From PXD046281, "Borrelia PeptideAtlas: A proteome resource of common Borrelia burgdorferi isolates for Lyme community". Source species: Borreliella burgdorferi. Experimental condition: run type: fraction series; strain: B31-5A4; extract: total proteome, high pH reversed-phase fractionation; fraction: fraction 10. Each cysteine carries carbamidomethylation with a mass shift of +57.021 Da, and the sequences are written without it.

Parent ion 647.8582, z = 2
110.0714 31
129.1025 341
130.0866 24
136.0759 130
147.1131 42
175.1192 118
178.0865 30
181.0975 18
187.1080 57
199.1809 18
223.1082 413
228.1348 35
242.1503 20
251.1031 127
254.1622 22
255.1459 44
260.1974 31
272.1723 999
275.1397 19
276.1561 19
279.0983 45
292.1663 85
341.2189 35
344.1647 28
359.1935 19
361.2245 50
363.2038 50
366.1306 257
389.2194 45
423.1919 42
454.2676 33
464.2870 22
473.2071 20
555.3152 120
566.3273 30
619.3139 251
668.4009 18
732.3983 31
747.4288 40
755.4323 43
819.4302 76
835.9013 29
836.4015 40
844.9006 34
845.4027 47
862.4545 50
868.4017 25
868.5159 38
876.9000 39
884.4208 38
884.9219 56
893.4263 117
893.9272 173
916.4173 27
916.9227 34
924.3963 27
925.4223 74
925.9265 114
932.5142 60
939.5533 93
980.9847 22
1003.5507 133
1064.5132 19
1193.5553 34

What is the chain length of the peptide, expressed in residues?
Residue count: 11.

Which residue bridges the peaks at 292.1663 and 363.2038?
gap=71.0375; residue=alanine (A); residue mass=71.0371

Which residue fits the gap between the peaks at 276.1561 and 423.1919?
Spacing 147.0358 -> methionine (M) with oxidation, residue mass 147.0354.

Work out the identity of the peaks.
- y1-H2O, 129.10
- y1-NH3, 130.09
- immonium Y, 136.08
- y1, 147.11
- b2-NH3, 275.14
- y2, 276.16
- b2, 292.17
- y3-CH4SO, 359.19
- b3, 363.20
- y3, 423.19
- y5-CH4SO, 555.32
- y10²⁺, 566.33
- y5, 619.31
- y6-CH4SO, 668.40
- y6, 732.40
- y7-CH4SO, 755.43
- y7, 819.43
- y8-CH4SO, 868.52
- y8, 932.51
- y9-CH4SO, 939.55
- y9, 1003.55

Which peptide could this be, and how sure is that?
* YKALSIPVM[Oxidation]EK (99%)

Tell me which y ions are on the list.
y1, y2, y3, y5, y6, y7, y8, y9 and y10.

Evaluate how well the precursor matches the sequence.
+1.2 ppm, based on a calculated m/z of 647.8574.